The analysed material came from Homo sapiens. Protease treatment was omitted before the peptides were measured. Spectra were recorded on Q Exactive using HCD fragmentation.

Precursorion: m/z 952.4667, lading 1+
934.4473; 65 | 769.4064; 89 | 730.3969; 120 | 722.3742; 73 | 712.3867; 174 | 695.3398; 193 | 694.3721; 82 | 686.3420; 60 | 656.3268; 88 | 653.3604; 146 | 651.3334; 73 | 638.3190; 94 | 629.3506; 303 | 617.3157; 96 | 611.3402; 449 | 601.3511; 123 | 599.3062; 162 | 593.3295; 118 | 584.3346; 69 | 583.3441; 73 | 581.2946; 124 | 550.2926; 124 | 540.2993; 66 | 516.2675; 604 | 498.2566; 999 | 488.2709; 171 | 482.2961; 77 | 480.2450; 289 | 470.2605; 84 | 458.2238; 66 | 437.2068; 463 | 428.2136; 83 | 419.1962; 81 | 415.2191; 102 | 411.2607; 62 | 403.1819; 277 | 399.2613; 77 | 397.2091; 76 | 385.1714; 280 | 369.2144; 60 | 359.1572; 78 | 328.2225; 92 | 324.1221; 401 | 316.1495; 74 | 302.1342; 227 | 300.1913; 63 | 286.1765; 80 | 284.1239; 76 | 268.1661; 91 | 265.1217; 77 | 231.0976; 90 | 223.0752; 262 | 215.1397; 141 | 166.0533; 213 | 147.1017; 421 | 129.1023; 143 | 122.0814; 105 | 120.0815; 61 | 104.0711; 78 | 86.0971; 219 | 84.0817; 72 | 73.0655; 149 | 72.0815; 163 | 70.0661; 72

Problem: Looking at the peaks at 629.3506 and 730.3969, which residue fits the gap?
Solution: That is a gap of 101.0463, so it matches threonine (T) (residue mass 101.0477).

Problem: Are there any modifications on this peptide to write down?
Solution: Yes, namely oxidation on M9.

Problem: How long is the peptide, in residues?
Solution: Number of residues: 9.

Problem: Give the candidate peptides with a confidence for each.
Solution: {"TEATLITGM[+15.9949]": "99%"}

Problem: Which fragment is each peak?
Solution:
86.0971	Imm-L/I
166.0533	y1
215.1397	TL internal
223.0752	y2
231.0976	b2
268.1661	ATL-H2O internal
286.1765	ATL internal
302.1342	b3
324.1221	y3
328.2225	TLI internal
385.1714	b4-H2O
399.2613	ATLI internal
403.1819	b4
415.2191	EATL internal
419.1962	y4-H2O
437.2068	y4
488.2709	a5
498.2566	b5-H2O
516.2675	b5
550.2926	y5
601.3511	a6
611.3402	b6-H2O
629.3506	b6
651.3334	y6
712.3867	b7-H2O
722.3742	y7
730.3969	b7
769.4064	b8-H2O
934.4473	prec-H2O

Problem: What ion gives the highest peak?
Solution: m/z 498.2566 is labelled b5-H2O, which refers to the first 5 residues (TEATL), charge 1+ after loss of water.